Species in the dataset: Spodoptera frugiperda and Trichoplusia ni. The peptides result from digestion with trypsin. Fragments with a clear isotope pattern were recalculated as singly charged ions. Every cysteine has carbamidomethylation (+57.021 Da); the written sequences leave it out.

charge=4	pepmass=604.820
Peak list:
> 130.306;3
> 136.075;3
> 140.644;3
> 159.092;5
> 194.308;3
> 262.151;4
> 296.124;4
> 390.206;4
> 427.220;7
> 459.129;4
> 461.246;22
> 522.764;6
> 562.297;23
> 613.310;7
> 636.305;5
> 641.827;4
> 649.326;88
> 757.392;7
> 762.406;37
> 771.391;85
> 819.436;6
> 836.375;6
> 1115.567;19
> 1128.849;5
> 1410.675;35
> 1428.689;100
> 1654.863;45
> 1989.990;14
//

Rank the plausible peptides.
* EGNVHVLSAHAPSEILISTAQSR: very strong, 99%

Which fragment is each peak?
1428.689,b14
649.326,y6
771.391,b15++
1654.863,b16
762.406,y7
1410.675,b14-H2O
562.297,y5
461.246,y4
1115.567,b11
427.220,int(PSEI)
522.764,b10++
636.305,b6
390.206,y3
262.151,y2

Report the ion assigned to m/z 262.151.
m/z 262.151 is due to y2, that is, the last 2 residues (SR), charge 1+.

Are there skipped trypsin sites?
No.

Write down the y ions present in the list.
y2, y3, y4, y5, y6 and y7.